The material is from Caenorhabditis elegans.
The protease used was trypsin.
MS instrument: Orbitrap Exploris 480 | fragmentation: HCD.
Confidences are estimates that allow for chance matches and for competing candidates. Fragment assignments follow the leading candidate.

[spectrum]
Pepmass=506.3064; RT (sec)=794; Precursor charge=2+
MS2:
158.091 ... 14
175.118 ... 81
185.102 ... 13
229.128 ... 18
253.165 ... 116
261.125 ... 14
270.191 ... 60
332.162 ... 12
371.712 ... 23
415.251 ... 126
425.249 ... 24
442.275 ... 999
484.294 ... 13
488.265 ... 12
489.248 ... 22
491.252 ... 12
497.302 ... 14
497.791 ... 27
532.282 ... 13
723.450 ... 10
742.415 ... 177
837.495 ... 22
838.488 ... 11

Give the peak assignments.
y1 +R: 175.12
y5: 532.28
y7 +PI: 742.42
y7^2: 371.71
b2 +IR: 270.19
b7: 723.45
b8 +N: 837.50
y1-17: 158.09
b2-17: 253.17
precursor-18^2: 497.30
precursor-17^2: 497.79

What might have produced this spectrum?
IRPIATANR, 99%

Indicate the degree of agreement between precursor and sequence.
The calculated value is m/z 506.3065, and the resulting error is -0.3 ppm.